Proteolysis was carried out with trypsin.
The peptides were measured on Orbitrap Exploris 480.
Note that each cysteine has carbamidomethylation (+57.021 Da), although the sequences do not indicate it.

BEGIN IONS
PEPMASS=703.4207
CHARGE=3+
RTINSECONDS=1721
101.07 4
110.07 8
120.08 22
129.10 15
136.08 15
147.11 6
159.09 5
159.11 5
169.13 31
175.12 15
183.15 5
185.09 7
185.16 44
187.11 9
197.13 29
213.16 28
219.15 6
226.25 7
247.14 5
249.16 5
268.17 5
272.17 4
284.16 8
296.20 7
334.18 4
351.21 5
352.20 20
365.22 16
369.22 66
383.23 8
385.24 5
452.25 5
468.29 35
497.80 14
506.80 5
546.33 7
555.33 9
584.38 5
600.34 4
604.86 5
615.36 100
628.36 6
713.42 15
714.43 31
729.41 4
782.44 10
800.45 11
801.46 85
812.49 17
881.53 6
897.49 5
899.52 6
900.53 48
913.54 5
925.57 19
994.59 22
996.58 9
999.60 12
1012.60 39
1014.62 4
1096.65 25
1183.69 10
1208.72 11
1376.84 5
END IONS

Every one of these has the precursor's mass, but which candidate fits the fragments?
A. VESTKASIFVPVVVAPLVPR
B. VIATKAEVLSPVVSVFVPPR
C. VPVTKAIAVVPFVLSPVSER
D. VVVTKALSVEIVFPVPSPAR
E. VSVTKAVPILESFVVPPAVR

Select B (VIATKAEVLSPVVSVFVPPR).

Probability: 99%
Identified fragments: 120.08 = immonium F, 159.11 = internal VS-CO, 169.13 = internal PV-CO, 175.12 = y1+, 185.09 = internal SP, 185.16 = a2+, 187.11 = internal VS, 197.13 = internal PV, 213.16 = b2+, 219.15 = internal VF-CO, 247.14 = internal VF, 272.17 = y2+, 284.16 = internal SPV, 296.20 = internal PVV, 334.18 = internal SVF, 351.21 = y3-H2O+, 352.20 = y3-NH3+, 369.22 = y3+, 383.23 = internal SPVV, 385.24 = b4+, 468.29 = y4+, 497.80 = b10-H2O++, 506.80 = b10++, 546.33 = b11-H2O++, 555.33 = b11++, 584.38 = b6+, 604.86 = b12++, 615.36 = y5+, 713.42 = b7+, 714.43 = y6+, 801.46 = y7+, 812.49 = b8+, 900.53 = y8+, 925.57 = b9+, 994.59 = b10-H2O+, 996.58 = y19-NH3++, 999.60 = y9+, 1012.60 = b10+, 1096.65 = y10+, 1183.69 = y11+, 1208.72 = b12+